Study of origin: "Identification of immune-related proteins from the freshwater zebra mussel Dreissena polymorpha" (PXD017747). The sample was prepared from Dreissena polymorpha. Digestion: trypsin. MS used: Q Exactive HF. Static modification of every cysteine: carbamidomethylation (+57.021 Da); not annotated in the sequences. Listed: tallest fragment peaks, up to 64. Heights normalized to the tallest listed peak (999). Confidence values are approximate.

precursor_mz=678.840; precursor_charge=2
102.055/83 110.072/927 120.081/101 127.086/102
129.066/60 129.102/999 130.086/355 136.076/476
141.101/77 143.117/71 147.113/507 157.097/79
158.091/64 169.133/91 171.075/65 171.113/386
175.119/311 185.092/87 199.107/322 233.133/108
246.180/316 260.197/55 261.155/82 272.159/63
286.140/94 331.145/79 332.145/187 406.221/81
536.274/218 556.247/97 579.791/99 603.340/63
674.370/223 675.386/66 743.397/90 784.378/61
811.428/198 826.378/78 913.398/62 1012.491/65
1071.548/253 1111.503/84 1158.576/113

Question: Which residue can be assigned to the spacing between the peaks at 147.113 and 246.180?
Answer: Here the gap is 99.067, a match for valine (V) with its residue mass of 99.068.

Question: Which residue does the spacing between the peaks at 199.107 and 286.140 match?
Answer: The residue matching the gap of 87.033 is serine (S), residue mass 87.032.

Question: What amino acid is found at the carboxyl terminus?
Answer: K = lysine.

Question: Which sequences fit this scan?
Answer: TPSPYHAVEEVK - 90%

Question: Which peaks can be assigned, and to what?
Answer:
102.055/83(imm. E) 110.072/927(imm. H) 120.081/101(unassigned) 127.086/102(unassigned)
129.066/60(unassigned) 129.102/999(y1-H2O) 130.086/355(y1-NH3) 136.076/476(imm. Y)
141.101/77(unassigned) 143.117/71(unassigned) 147.113/507(y1) 157.097/79(internal-PS-CO)
158.091/64(unassigned) 169.133/91(unassigned) 171.075/65(unassigned) 171.113/386(a2)
175.119/311(unassigned) 185.092/87(internal-PS) 199.107/322(b2) 233.133/108(unassigned)
246.180/316(y2) 260.197/55(unassigned) 261.155/82(unassigned) 272.159/63(unassigned)
286.140/94(b3) 331.145/79(unassigned) 332.145/187(unassigned) 406.221/81(y7^2+)
536.274/218(y9^2+) 556.247/97(b10^2+) 579.791/99(y10^2+) 603.340/63(y5)
674.370/223(y6) 675.386/66(unassigned) 743.397/90(unassigned) 784.378/61(unassigned)
811.428/198(y7) 826.378/78(unassigned) 913.398/62(unassigned) 1012.491/65(unassigned)
1071.548/253(y9) 1111.503/84(b10) 1158.576/113(y10)

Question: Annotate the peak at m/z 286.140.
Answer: The identity of the m/z 286.140 peak is b3: the first 3 residues (TPS), charge 1+.

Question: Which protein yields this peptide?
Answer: Aspartyl aminopeptidase (DPMN_074403, A0A9D3YJQ0), residues 21 to 32.